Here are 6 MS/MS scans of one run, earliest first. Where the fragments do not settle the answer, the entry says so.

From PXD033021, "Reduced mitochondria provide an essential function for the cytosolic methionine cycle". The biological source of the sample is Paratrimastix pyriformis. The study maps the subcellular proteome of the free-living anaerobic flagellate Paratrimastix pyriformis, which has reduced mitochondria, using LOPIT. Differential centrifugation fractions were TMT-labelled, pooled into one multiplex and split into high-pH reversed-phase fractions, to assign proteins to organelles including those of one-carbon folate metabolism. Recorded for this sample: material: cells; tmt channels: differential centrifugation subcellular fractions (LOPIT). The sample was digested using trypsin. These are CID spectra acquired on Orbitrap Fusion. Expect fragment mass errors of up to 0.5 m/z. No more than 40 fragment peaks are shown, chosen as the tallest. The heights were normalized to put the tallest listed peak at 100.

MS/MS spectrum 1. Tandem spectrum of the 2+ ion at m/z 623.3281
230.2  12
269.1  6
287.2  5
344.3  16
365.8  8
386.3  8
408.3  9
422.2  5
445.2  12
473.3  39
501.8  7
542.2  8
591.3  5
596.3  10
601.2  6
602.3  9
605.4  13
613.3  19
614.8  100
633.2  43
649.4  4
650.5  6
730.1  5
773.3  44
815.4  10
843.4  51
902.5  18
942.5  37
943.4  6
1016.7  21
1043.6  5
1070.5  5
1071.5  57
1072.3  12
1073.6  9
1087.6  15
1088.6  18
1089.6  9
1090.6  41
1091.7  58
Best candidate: (tmt)-NQ(deam)C(cam)PIVER
Probability: 99%
Could also be: none close
PTMs: a TMT 6/10/11-plex tag on the N-terminus, deamidation on Q2 and carbamidomethylation on C3
Mass error: +2.4 ppm
Share of listed intensity explained: 66%
Cleavages seen: 6 of 7
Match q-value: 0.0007
Source protein: 40S ribosomal protein S5-2 (PAPYR_2054, A0ABQ8UT22)
Order not shown by the fragments: P4-I5
Ion assignments: y2-NH3 = 287.2, b1 = 344.3, y3-NH3 = 386.3, a2 = 445.2, b2 = 473.3, y5-NH3 = 596.3, a3 = 605.4, y5 = 613.3, prec-H2O++ = 614.8, b3 = 633.2, y6 = 773.3, a5 = 815.4, b5 = 843.4, y7 = 902.5, b6 = 942.5, b6 isotope = 943.4, a7 = 1043.6, b7 = 1071.5, b7 isotope = 1072.3

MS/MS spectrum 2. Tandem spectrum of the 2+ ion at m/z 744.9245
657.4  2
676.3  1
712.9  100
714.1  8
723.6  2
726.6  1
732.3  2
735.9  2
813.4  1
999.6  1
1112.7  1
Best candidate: (tmt)-M(ox)LGEVGLQGLAR
Probability: 90%
Could also be: none close
PTMs: a TMT 6/10/11-plex tag on the N-terminus and oxidation on M1
Mass error: +0.8 ppm
Share of listed intensity explained: 10%
Cleavages seen: 2 of 11
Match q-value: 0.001
Order not shown by the fragments: M1-V5, L7-R12
Ion assignments: y6 = 657.4, y7 = 714.1, prec-H2O++ = 735.9

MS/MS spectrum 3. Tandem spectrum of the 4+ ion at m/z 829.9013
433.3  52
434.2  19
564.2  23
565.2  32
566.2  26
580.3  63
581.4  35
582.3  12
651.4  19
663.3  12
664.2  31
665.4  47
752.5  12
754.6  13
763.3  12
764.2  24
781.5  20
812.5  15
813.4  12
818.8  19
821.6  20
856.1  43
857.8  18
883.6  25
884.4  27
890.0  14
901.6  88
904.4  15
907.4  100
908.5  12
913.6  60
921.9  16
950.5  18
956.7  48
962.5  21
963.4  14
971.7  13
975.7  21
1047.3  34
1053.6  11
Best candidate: (tmt)-VGDFNEASYYVEGTDGHPVFETAFGK(tmt) plus a sodium ion in place of a proton (+21.982 Da), site not determined
Probability: 40%
Could also be: none close
Ion assignments: y2 = 433.3, y2 isotope = 434.2, y3 = 580.3, y4 = 651.4, y5 = 752.5, y14++ = 857.8, y15++ = 921.9, b7 = 962.5, b7 isotope = 963.4, y16++ = 971.7, b17++ = 1047.3

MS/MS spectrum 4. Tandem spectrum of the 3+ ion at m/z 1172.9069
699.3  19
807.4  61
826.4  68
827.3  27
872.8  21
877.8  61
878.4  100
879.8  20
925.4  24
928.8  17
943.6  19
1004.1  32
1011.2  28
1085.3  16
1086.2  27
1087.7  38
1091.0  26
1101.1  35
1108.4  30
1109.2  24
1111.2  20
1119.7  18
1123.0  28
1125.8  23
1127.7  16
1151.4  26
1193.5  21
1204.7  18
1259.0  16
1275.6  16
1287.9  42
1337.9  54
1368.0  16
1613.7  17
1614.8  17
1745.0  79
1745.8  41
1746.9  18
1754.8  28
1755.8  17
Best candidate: (tmt)-ATPAEPEPEADYLM(ox)PGQEDSSDLPLAEQIR at M+2
Probability: 55%
Could also be: none close
Ion assignments: b5 = 699.3, b13++ = 807.4, y7 = 826.4, y7 isotope = 827.3, y16++ = 878.4, b7 = 925.4, b9 = 1151.4, b13 = 1613.7, b13 isotope = 1614.8, y16 = 1754.8, y16 isotope = 1755.8

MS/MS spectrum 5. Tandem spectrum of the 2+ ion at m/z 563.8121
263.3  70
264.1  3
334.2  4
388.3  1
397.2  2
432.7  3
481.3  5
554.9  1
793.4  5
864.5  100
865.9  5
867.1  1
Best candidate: (tmt)-IFMTAAPF
Probability: 80%
Could also be: none close
Ion assignments: y2 = 263.3, y3 = 334.2, b5 = 793.4, b6 = 864.5

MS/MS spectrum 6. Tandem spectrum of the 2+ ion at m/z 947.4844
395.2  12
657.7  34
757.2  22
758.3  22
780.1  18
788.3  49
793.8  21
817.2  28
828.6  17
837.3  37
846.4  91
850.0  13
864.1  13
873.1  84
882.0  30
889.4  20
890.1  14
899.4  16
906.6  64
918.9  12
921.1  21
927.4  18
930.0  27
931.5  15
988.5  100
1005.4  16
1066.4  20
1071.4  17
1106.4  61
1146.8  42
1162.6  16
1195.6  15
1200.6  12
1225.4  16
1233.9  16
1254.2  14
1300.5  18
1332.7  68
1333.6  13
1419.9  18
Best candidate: (tmt)-FYTFTVGTWSANSAL
Probability: 90%
Could also be: none close
PTMs: a TMT 6/10/11-plex tag on the N-terminus
Mass error: +1.6 ppm
Share of listed intensity explained: 39%
Cleavages seen: 6 of 14
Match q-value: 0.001
Source protein: Tenascin (PAPYR_951, A0ABQ8UT77)
Order not shown by the fragments: F1-F4, G7-T8, A11-L15
Ion assignments: b4 = 788.3, b5 = 889.4, y9 = 906.6, b6 = 988.5, y10 = 1005.4, y11 = 1106.4, b8 = 1146.8, b9 = 1332.7, b9 isotope = 1333.6, b10 = 1419.9